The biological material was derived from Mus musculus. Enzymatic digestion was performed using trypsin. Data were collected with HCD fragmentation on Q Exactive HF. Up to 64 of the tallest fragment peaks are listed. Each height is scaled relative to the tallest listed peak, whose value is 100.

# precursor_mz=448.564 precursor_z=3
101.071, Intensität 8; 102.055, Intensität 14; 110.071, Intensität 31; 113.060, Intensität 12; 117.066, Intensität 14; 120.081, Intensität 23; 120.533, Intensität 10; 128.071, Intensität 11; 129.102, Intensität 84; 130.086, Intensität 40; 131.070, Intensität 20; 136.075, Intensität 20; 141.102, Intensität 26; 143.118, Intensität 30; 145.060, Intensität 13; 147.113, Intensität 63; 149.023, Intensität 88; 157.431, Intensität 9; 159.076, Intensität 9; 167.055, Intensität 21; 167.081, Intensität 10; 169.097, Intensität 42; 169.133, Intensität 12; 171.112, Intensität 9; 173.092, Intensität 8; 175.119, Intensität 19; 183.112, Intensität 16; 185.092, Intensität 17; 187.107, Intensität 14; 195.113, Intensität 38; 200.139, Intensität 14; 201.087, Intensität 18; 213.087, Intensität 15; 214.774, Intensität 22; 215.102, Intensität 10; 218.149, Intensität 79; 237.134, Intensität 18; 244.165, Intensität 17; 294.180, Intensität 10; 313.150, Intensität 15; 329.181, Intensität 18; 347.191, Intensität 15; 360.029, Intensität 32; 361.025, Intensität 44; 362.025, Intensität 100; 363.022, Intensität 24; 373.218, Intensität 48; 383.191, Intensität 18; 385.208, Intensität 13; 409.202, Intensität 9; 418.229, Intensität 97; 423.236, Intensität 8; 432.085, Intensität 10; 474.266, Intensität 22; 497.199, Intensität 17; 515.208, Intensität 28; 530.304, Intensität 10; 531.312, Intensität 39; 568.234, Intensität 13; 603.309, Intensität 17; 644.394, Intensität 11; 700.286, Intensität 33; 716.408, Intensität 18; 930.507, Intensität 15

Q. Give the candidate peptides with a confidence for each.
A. {"DPSQSANLLAEAK": "firm"}

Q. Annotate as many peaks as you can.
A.
y4 418.229
y1-H2O 129.102
y2 218.149
y1 147.113
y1-NH3 130.086
y5 531.312
b7 700.286
b5 515.208
y3-H2O 329.181
a2 185.092
b5-H2O 497.199
y3 347.191
int. PSQ 313.150
b2 213.087
E immonium 102.055
y2-H2O 200.139
b6-H2O 568.234
int. LAEA 385.208
y6 644.394
Q immonium 101.071

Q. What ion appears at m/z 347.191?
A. The peak at m/z 347.191 is y3: the last 3 residues (EAK), charge 1+.

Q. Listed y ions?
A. y1, y2, y3, y4, y5 and y6.

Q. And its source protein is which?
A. Immunoglobulin G-binding protein A (spa, P38507, Staphylococcus aureus), residues 190 to 202.